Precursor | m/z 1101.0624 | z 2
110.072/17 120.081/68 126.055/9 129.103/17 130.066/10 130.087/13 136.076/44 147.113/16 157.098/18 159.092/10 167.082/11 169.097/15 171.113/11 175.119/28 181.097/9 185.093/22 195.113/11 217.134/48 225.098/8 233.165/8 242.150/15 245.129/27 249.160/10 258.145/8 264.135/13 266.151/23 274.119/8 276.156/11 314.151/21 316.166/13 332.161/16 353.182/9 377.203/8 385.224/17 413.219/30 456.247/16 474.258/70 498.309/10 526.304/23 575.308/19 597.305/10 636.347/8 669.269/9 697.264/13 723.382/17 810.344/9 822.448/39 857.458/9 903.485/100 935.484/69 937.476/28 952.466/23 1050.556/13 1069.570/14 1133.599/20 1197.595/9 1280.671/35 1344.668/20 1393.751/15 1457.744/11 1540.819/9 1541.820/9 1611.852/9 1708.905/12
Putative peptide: FPSPPAFIFM(+15.99)IDVSYNAIR [high]
Formula: C105H153N23O27S | Monoisotopic mass: 2200.1027 Da | Share of listed intensity explained: 62% | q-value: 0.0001 | From protein: Protein transport protein Sec24C (SEC24C, P53992) | Species: Homo sapiens | Neutral mass: 2200.110 Da
Marked peaks: immonium F 120.081; immonium Y 136.076; y1 175.119; a2 217.134; b2 245.129; int. PPA 266.151; b3-H2O 314.151; int. PAF 316.166; b3 332.161; int. SPPA 353.182; int. PPAF 413.219; int. PPAFI 526.304; b6 597.305; y5 636.347; y6 723.382; y7 822.448; b8 857.458; y16-CH4SO 2+ 903.485; y16 2+ 935.484; y8 937.476; y9 1050.556; y10-CH4SO 1133.599; y10 1197.595; y11-CH4SO 1280.671; y11 1344.668; y12-CH4SO 1393.751; y12 1457.744; y13-CH4SO 1540.819; y13-CH4SO 13C 1541.820; y14-CH4SO 1611.852; y15-CH4SO 1708.905

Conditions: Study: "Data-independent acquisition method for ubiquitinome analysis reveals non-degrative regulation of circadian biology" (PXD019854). This one is from Homo sapiens. Experimental condition: strain: U2OS; material: cells; treatment: MG132 (proteasome inhibitor); dose: 10 µM; time: 4 h; medium: DMEM with 10% fetal bovine serum; extract: diGly (K-ε-GG) antibody enrichment; fraction: pool P1. Peptides were produced with trypsin as the protease. The instrument was Q Exactive, and the fragmentation method was HCD.